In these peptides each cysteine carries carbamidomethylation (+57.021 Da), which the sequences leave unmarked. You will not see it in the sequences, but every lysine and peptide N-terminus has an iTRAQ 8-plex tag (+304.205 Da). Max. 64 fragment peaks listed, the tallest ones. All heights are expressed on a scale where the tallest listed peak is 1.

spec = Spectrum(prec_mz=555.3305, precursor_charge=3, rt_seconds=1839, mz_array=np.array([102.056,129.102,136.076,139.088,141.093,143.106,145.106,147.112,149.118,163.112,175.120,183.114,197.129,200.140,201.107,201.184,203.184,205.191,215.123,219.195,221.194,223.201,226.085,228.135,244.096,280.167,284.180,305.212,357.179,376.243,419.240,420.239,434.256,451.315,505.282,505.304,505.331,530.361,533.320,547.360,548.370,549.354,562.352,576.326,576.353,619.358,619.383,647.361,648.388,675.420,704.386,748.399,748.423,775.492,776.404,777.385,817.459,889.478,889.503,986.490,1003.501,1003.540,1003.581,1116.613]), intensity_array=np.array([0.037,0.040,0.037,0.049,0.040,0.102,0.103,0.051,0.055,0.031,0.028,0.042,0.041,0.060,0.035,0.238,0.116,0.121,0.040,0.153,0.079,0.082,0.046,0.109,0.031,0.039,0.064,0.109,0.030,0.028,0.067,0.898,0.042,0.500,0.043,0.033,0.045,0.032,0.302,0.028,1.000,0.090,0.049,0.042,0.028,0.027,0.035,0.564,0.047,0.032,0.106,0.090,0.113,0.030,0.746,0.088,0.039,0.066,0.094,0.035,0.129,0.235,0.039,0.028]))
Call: DINELNLPK (99%)
Calculated mass: 1662.9766 Da | Precursor error: -4.2 ppm | Explained intensity: 60% | Cleavages seen: 8 of 8 | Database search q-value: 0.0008 | From protein: Ubiquitin conjugating enzyme E2 M (UBE2M, A0ABI8APN5) | Species: Felis catus | Order not fixed by the main ion series: none
Annotation:
200.140  int IN-CO
228.135  int IN
305.212  intact tag
420.239  b1
451.315  y1
505.331  a2
530.361  y2-H2O
533.320  b2
548.370  y2
647.361  b3
775.492  y4
776.404  b4
1003.540  b6
1116.613  b7

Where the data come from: Taxon: Felis catus. Recorded for this sample: time: 7 days post-infection. enzyme=trypsin. Measurements were performed with TripleTOF 5600 as the instrument.